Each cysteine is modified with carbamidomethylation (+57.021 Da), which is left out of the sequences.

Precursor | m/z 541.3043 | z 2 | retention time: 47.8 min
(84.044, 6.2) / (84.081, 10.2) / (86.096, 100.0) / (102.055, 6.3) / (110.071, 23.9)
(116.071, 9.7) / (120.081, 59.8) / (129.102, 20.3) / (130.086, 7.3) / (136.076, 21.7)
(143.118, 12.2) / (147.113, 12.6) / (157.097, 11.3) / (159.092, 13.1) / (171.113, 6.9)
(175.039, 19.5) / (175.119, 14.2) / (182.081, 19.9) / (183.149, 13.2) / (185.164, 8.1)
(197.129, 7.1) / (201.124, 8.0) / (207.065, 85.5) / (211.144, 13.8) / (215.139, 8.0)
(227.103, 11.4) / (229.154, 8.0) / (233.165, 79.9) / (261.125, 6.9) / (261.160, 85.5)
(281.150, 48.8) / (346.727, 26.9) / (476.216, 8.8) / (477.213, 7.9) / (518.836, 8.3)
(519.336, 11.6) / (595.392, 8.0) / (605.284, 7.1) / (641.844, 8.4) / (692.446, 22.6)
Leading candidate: YPEPPLLPR (high, 98%)
Formula: C52H80N12O13
Precursor error: -2.5 ppm
Intensity explained: 24%
Cleavages seen: 4 of 8
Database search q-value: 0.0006
Residues whose order the peaks leave open: Y1-P2, P5-P8
Marked peaks:
(84.044, 6.2) = E-18 immonium / (84.081, 10.2) = unknown / (86.096, 100.0) = L/I immonium / (102.055, 6.3) = E immonium / (110.071, 23.9) = unknown
(116.071, 9.7) = unknown / (120.081, 59.8) = unknown / (129.102, 20.3) = unknown / (130.086, 7.3) = unknown / (136.076, 21.7) = Y immonium
(143.118, 12.2) = unknown / (147.113, 12.6) = unknown / (157.097, 11.3) = unknown / (159.092, 13.1) = unknown / (171.113, 6.9) = unknown
(175.039, 19.5) = unknown / (175.119, 14.2) = y1 / (182.081, 19.9) = unknown / (183.149, 13.2) = unknown / (185.164, 8.1) = unknown
(197.129, 7.1) = unknown / (201.124, 8.0) = unknown / (207.065, 85.5) = unknown / (211.144, 13.8) = unknown / (215.139, 8.0) = unknown
(227.103, 11.4) = unknown / (229.154, 8.0) = unknown / (233.165, 79.9) = unknown / (261.125, 6.9) = b2 / (261.160, 85.5) = unknown
(281.150, 48.8) = unknown / (346.727, 26.9) = y6^2 / (476.216, 8.8) = unknown / (477.213, 7.9) = unknown / (518.836, 8.3) = unknown
(519.336, 11.6) = unknown / (595.392, 8.0) = y5 / (605.284, 7.1) = unknown / (641.844, 8.4) = unknown / (692.446, 22.6) = y6

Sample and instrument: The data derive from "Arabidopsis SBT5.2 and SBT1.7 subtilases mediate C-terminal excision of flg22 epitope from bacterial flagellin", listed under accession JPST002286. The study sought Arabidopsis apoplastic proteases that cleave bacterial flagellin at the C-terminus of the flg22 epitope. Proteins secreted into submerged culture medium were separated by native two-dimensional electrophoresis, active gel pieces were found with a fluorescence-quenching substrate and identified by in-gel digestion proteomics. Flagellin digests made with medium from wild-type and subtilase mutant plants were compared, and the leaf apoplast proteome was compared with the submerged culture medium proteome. Proteolysis: trypsin. Precursors were fragmented using HCD; instrument: Q Exactive.